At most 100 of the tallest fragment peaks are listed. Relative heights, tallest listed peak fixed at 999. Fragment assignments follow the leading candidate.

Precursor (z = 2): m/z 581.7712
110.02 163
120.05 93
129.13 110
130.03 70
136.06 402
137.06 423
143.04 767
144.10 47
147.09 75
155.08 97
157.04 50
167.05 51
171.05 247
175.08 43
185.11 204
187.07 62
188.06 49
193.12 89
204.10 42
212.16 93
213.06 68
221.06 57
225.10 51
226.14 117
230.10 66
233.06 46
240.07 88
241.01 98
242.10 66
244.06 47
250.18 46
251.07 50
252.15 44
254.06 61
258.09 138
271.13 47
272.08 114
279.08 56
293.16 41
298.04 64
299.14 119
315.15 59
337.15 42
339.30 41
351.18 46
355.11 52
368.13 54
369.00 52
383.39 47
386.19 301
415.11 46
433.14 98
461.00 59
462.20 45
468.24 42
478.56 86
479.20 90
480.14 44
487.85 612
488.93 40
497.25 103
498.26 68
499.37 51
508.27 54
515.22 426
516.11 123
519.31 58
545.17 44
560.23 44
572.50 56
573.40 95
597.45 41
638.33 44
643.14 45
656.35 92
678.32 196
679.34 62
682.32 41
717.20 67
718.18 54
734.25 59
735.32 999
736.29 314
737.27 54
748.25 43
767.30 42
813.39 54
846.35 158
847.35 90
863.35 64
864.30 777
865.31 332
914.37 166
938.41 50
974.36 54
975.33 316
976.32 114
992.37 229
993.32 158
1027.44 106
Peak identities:
735.32,y6
864.30,y7
143.04,a2
487.85,y8-H2O²⁺
515.22,y4
136.06,imm Y
865.31,y7 13C
975.33,y8-NH3
736.29,y6 13C
386.19,y3
171.05,b2
992.37,y8
185.11,y1
678.32,y5
846.35,y7-H2O
993.32,y8 13C
516.11,y4 13C
299.14,b3
272.08,y2
976.32,y8-NH3 13C
497.25,y4-H2O
433.14,y7²⁺
717.20,y6-H2O
863.35,a8
679.34,y5 13C
974.36,y8-H2O
167.05,y1-H2O
271.13,a3
468.24,b5-NH3
Top hit: GLQEGYENSR(+10), probability 0.99
Modifications: a heavy SILAC label on R10 | Formula: C41[13C]6H73N11[15N]4O19 | Theoretical neutral mass: 1161.5290 Da | Error: -1.0 ppm | Cleavages seen: 8 of 9 | Protein match: (E3-independent) E2 ubiquitin-conjugating enzyme (UBE2O, Q9C0C9) | Precursor neutral mass: 1161.528 Da | Order not shown by the fragments: G1-L2

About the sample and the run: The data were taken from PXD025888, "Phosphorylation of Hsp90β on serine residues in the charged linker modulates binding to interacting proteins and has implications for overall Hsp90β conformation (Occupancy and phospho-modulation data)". The sample is from Homo sapiens. Instrument: Orbitrap Fusion. Low-resolution MS/MS; allow 0.5 m/z on fragment masses.